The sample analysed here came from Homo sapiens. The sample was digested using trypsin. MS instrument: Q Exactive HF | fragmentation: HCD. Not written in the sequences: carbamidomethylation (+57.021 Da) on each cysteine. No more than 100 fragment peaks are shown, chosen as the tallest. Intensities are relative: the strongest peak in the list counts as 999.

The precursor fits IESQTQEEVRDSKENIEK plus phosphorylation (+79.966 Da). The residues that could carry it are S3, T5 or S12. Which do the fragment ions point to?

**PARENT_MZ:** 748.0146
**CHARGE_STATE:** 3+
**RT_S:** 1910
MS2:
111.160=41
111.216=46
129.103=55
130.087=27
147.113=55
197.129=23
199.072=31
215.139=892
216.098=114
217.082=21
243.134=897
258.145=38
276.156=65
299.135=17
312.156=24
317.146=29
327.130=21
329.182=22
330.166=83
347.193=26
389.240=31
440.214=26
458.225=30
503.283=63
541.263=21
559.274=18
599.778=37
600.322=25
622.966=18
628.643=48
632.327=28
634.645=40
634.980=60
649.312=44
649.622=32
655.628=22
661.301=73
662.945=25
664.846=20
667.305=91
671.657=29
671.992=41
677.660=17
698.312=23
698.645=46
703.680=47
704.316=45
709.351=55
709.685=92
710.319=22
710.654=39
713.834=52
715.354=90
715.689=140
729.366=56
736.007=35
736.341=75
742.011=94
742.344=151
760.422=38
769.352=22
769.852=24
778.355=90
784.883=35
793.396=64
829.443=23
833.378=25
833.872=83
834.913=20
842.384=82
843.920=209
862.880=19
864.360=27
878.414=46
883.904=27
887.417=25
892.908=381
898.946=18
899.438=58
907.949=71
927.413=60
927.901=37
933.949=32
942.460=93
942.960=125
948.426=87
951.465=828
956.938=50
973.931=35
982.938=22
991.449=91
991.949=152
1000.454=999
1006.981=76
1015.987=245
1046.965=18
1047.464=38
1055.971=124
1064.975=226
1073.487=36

Compatible with y11^2 at 713.834, y12^2 at 778.355 and y13^2 at 842.384: S12. Not compatible: T5. It is S12, and not S3, that fits b3 at 330.166, y12^2 at 778.355 and y14^2 at 892.908. The site is S12, that is, IESQTQEEVRDS[+79.9663]KENIEK.

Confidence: 99%
Peak assignments: 1000.454 is y16^2, 243.134 is b2, 215.139 is a2, 951.465 is y16-98^2, 892.908 is y14^2, 1015.987 is y17-98^2, 1064.975 is y17^2, 843.920 is y14-98^2, 991.949 is y16-17^2, 742.344 is parent-17^3, 715.689 is parent-98^3 iso1, 1055.971 is y17-18^2, 216.098 is int. SQ, 742.011 is parent-18^3, 667.305 is y16^3, 991.449 is y16-18^2, 715.354 is parent-98^3, 778.355 is y12^2, 948.426 is y15-17^2, 330.166 is b3, 833.872 is y13-17^2, 842.384 is y13^2, 907.949 is y15-98^2, 276.156 is y2, 793.396 is y13-98^2, 503.283 is y4, 927.413 is y7, 729.366 is y12-98^2, 147.113 is y1, 129.103 is y1-18, 713.834 is y11^2, 956.938 is y15^2, 878.414 is b15-98^2, 649.312 is y10^2, 710.654 is y17^3 iso1, 258.145 is y2-18, 760.422 is y6, 599.778 is y9^2, 389.240 is y3, 199.072 is int. ES-18, 458.225 is b4, 317.146 is int. SQT, 632.327 is y5, 883.904 is y14-18^2, 130.087 is y1-17, 440.214 is b4-18, 600.322 is y10-98^2, 833.378 is y13-18^2, 769.852 is y12-18^2 iso1, 312.156 is b3-18, 829.443 is y7-98, 710.319 is y17^3, 769.352 is y12-18^2, 217.082 is int. ES, 541.263 is b5-18, 664.846 is y11-98^2, 559.274 is b5, 299.135 is int. SQT-18